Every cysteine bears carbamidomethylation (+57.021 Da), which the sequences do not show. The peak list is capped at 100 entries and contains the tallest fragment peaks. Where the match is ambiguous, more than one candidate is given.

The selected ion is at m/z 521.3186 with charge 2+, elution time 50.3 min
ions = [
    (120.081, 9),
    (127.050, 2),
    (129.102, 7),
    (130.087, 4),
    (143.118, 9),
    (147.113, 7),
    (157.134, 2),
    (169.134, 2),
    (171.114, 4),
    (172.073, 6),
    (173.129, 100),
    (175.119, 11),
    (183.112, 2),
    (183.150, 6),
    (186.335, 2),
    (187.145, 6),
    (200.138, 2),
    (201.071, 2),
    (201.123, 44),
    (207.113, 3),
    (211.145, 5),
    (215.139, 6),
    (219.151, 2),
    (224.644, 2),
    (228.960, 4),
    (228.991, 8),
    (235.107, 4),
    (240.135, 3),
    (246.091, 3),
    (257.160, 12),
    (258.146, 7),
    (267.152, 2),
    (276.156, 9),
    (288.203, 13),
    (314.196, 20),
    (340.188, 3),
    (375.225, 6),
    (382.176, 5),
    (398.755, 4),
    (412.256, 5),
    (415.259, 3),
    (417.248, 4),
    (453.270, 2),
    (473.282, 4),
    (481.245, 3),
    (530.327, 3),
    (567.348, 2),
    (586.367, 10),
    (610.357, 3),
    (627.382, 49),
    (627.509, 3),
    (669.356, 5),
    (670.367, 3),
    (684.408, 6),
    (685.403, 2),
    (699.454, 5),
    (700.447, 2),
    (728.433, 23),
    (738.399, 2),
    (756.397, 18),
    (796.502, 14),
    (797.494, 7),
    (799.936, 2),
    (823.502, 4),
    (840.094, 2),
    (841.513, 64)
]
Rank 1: TVLTPLELR
Match confidence: almost certain, 99%
Alternative assignments: n/a
Theoretical neutral mass: 1040.6230 Da; Precursor mass error: -0.3 ppm; Explained intensity: 65%; Residues the ladder does not order: T1-V2
Peak labels: 173.129 is a2+; 841.513 is y7+; 627.382 is y5+; 201.123 is b2+; 728.433 is y6+; 314.196 is y5++; 288.203 is y2+; 257.160 is y4-NH3++; 175.119 is y1+; 183.150 is internal-PL-CO; 215.139 is internal-LT; 187.145 is internal-LT-CO; 211.145 is internal-PL; 412.256 is y7-H2O++; 823.502 is y7-H2O+; 417.248 is y3+; 610.357 is y5-NH3+; 340.188 is internal-PLE; 530.327 is y4+; 415.259 is b4+; 453.270 is internal-PLEL; 183.112 is b2-H2O+

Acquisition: Conditions of this sample: organism: Metallosphaera javensis; material: whole cells; treatment: none (host monoculture). The proteins underwent trypsin digestion. MS instrument: Orbitrap Exploris 480 | fragmentation: HCD.